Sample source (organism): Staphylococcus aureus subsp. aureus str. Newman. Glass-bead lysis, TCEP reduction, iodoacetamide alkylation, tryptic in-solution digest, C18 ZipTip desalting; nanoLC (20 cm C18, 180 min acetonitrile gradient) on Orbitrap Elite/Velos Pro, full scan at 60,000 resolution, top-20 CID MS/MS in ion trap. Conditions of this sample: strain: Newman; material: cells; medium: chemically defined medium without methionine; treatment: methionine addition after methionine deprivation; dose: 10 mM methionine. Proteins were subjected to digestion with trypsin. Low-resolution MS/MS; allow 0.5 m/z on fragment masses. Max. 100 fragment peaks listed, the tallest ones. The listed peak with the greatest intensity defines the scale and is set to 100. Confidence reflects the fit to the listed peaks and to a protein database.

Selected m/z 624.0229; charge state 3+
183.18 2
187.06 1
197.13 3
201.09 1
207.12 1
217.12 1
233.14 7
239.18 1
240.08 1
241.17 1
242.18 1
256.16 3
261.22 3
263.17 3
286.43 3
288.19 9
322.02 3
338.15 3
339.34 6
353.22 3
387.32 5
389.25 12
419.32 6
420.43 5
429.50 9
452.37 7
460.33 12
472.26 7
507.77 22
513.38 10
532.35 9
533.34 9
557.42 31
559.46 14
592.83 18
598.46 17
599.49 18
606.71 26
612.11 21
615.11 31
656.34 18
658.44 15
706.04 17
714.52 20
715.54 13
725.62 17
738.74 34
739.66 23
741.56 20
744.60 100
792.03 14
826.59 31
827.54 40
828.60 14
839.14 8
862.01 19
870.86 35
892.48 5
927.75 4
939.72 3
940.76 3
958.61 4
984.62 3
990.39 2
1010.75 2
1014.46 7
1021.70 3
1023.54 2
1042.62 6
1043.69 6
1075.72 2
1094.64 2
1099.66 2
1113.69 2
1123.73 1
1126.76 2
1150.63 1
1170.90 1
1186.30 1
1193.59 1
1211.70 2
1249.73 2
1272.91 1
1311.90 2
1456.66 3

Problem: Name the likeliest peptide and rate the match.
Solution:
1. VREAGFDPAAVVVVATIR - 0.99

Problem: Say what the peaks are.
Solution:
| m/z | ion |
|---|---|
| 256.16 | b2 |
| 288.19 | y2 |
| 389.25 | y3 |
| 460.33 | y4 |
| 472.26 | b9++ |
| 507.77 | b10++ |
| 513.38 | b5 |
| 557.42 | b11++ |
| 559.46 | y5 |
| 606.71 | b12++ |
| 656.34 | b13++ |
| 658.44 | y6 |
| 706.04 | b14++ |
| 741.56 | b15++ |
| 792.03 | b16++ |
| 927.75 | y9 |
| 1014.46 | b10 |
| 1113.69 | b11 |

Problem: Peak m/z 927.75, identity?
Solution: The ion y9 gives the peak at m/z 927.75; it corresponds to the last 9 residues (AVVVVATIR), charge 1+.